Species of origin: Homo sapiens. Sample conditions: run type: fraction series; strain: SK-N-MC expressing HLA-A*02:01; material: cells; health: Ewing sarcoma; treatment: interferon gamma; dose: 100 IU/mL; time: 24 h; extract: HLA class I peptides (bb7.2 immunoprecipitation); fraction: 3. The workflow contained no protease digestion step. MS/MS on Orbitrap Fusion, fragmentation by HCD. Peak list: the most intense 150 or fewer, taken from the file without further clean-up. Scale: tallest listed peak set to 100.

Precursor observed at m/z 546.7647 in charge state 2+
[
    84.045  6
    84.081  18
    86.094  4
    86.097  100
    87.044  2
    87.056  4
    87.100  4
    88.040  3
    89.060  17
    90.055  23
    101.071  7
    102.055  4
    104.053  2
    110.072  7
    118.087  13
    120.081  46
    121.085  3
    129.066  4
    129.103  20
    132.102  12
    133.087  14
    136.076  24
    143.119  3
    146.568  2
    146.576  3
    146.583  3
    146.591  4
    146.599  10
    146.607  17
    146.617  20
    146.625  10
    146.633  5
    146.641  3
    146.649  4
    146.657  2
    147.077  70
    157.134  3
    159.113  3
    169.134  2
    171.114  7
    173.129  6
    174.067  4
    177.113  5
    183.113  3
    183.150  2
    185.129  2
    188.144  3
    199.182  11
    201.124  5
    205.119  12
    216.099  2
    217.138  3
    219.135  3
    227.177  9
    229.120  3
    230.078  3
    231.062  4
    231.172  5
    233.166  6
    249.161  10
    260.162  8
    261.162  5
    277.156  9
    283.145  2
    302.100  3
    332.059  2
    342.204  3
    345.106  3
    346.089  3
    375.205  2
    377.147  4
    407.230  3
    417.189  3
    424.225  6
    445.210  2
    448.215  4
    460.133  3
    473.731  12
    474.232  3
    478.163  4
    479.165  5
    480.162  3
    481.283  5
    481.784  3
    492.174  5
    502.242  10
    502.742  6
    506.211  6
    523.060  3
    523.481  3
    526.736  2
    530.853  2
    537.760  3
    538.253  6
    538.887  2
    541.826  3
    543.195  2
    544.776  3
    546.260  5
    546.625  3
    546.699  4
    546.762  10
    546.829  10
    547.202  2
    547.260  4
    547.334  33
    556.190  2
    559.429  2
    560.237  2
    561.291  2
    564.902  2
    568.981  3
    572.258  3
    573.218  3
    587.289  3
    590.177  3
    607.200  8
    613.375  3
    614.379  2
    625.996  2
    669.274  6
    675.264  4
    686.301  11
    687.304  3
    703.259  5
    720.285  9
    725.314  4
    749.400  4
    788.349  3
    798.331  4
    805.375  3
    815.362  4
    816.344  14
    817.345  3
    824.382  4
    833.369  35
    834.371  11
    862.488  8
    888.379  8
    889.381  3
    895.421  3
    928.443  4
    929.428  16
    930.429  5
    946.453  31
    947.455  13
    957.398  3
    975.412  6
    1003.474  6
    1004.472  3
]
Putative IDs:
- ILDDDNFLGA (99%)
Error: +1.2 ppm; Matched intensity: 48%; Bond coverage: 7 of 9; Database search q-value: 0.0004; From protein: DNA damage-binding protein 1 (DDB1, Q16531); Species: Homo sapiens; Observed mass: 1091.515 Da
Peak assignments: 86.097 = imm L/I; 147.077 = y2; 120.081 = imm F; 833.369 = b7; 946.453 = b8; 90.055 = y1; 929.428 = b8-NH3; 816.344 = b7-NH3; 947.455 = b8 M+1; 834.371 = b7 M+1; 686.301 = b6; 199.182 = a2; 546.762 = precursor++; 227.177 = b2; 260.162 = y3; 171.114 = internal-LG; 1003.474 = b9; 233.166 = internal-FL-CO; 669.274 = b6-NH3; 538.253 = precursor-NH3++; 201.124 = internal-LD-CO; 261.162 = internal-FL; 930.429 = b8-NH3 M+1; 492.174 = internal-DDNF; 547.260 = precursor++ M+1; 87.100 = imm L/I M+1; 231.062 = internal-DD; 87.056 = imm N; 815.362 = b7-H2O; 129.066 = y2-H2O; 377.147 = internal-DNF; 928.443 = b8-H2O; 537.760 = precursor-H2O++; 460.133 = internal-DDDN; 143.119 = internal-LG-CO; 1004.472 = b9 M+1; 230.078 = internal-DN; 121.085 = imm F M+1; 687.304 = b6 M+1; 345.106 = internal-DDN; 572.258 = b5; 805.375 = a7; 229.120 = internal-LD; 817.345 = b7-NH3 M+1; 346.089 = internal-DDD; 342.204 = b3; 88.040 = imm D; 407.230 = y4; 375.205 = internal-NFL
Probably mixed in: YLFYDGESV/2 at m/z 546.75, with 118.087 = y1; 205.119 = y2; 277.156 = b2; 424.225 = b3; 506.211 = y5; 587.289 = b4; 888.379 = b7; 975.412 = b8